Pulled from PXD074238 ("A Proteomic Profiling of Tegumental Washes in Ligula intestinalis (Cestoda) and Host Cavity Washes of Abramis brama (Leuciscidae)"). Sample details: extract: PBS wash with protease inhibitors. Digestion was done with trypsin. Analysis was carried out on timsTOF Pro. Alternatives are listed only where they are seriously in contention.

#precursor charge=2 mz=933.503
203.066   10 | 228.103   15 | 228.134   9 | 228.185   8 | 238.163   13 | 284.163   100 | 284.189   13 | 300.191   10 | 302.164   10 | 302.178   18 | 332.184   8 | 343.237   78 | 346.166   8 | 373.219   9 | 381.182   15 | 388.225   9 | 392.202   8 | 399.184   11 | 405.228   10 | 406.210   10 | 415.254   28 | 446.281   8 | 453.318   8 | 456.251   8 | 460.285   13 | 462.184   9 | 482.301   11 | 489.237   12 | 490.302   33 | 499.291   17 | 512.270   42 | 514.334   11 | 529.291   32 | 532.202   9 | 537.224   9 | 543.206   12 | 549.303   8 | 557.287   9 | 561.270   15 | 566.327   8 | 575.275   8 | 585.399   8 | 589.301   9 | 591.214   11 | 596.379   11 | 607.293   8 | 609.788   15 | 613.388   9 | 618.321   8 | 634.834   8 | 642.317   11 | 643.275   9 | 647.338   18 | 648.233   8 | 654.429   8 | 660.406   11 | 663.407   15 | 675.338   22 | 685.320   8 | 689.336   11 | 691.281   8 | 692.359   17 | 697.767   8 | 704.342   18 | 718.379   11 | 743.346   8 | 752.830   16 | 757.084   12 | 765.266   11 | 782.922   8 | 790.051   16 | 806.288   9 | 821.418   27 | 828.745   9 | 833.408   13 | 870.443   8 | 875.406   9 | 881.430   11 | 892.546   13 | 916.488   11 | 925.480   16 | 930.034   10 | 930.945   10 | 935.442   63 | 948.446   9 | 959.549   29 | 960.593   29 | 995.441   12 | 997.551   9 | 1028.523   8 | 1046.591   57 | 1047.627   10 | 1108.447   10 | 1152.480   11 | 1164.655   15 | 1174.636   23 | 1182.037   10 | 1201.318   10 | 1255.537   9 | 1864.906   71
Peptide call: STILNYQSPTTGLFPVK
Probability correct: 99%
Alternatives: nothing close
Formula: C86H136N20O26
Bonds covered: 9 of 16
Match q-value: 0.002
Order not fixed by the main ion series: S1-I3, P9-T11, G12-L13, P15-K17
Peak labels: 284.163 b3-H2O, 343.237 y3, 415.254 b4, 490.302 y4, 512.270 b5-NH3, 529.291 b5, 660.406 y6, 675.338 b6-NH3, 692.359 b6, 782.922 y14++, 959.549 y9, 1046.591 y10, 1174.636 y11